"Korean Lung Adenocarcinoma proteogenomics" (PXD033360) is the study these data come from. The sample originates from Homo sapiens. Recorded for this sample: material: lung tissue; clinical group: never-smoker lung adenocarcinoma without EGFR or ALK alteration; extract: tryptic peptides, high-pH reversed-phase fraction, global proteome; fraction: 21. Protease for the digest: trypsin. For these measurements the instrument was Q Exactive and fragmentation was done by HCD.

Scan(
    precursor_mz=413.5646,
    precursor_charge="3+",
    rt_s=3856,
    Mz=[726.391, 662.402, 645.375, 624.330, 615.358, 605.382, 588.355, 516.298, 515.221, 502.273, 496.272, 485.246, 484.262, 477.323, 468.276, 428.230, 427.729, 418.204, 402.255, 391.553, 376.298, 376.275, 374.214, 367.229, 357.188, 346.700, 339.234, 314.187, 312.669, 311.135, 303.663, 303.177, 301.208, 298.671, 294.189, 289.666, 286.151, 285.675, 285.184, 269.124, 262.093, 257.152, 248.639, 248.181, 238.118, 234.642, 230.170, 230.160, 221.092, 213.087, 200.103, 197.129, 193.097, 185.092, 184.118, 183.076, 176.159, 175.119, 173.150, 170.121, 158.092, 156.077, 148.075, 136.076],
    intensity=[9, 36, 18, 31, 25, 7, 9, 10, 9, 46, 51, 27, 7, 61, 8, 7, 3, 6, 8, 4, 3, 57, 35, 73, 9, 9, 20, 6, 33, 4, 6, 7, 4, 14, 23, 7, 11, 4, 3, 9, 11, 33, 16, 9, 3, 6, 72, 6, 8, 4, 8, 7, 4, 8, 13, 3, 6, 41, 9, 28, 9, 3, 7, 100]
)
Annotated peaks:
| m/z | ion |
|---|---|
| 158.092 | y1-NH3 |
| 175.119 | y1 |
| 184.118 | b1 2+ |
| 200.103 | QA internal |
| 230.170 | intact tag |
| 248.639 | b2 2+ |
| 286.151 | y2-NH3 |
| 303.177 | y2 |
| 303.663 | b3-H2O 2+ |
| 312.669 | b3 2+ |
| 339.234 | a1 |
| 357.188 | y3-NH3 |
| 367.229 | b1 |
| 374.214 | y3 |
| 427.729 | y7-H2O 2+ |
| 468.276 | a2 |
| 484.262 | y4-H2O |
| 485.246 | y4-NH3 |
| 496.272 | b2 |
| 502.273 | y4 |
| 615.358 | y5 |
| 624.330 | b3 |
| 726.391 | y6-NH3 |
Leading candidate: (tmt)-HEQLQAQR
Estimated confidence: very high
Molecular formula: C49[13C]4H88N17[15N]O16
Calculated mass: 1237.6730 Da
Intensity explained: 49%
Bonds covered: 7 of 7
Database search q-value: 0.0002
Organism: Homo sapiens
Neutral mass: 1237.672 Da
Stretches of unproven order: none